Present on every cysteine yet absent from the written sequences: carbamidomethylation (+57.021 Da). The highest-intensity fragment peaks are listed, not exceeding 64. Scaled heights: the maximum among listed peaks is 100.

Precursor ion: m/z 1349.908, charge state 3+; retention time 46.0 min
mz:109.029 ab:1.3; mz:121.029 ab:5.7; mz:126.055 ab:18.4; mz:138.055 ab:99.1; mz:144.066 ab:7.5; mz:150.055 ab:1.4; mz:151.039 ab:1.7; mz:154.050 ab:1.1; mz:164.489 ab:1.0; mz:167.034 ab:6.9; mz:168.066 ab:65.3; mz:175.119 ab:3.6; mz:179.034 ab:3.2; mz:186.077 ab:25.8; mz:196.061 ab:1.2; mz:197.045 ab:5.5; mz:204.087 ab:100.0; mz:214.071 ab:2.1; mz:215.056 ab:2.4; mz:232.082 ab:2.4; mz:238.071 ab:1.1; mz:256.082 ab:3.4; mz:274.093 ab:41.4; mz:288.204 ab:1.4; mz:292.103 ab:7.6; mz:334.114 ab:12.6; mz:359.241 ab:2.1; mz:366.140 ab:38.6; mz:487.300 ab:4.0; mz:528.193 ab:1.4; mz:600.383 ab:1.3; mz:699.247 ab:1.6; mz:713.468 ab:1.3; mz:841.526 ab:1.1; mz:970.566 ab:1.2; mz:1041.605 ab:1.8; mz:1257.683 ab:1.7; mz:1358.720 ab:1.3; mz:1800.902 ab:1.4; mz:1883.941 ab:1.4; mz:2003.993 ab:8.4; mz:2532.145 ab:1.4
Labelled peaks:
175.119 → y1 +R
288.204 → y2 +I
359.241 → y3 +A
487.300 → y4 +Q
600.383 → y5 +I
713.468 → y6 +L
841.526 → y7 +Q
970.566 → y8 +E
1041.605 → y9 +A
1257.683 → y11 +SE
1358.720 → y12 +T
138.055 → HexNAc fragment
144.066 → HexNAc fragment
168.066 → HexNAc-2H2O
186.077 → HexNAc-H2O
204.087 → HexNAc
274.093 → NeuAc-H2O
292.103 → NeuAc
366.140 → HexHexNAc
528.193 → Hex2HexNAc
1800.902 → Y0
2003.993 → Y1
Interpretation: AEN[Glycan:HexNAc5Hex4NeuAc2]QTSEAEQLIQAIR picked at isotope +1
Confidence: 90%
Modifications: an N-glycan of composition HexNAc5Hex4NeuAc2 on N3 | Molecular formula: C160H264N30O90 | Theoretical neutral mass: 4045.7004 Da | Bonds covered: 11 of 15 | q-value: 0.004 | Organism: Equus caballus | Stretches of unproven order: A1-Q4, S6-E7

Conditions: Species of origin: Equus caballus. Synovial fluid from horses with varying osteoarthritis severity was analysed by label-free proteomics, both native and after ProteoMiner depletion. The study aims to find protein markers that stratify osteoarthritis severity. Protease: trypsin. Instrument used: Q Exactive.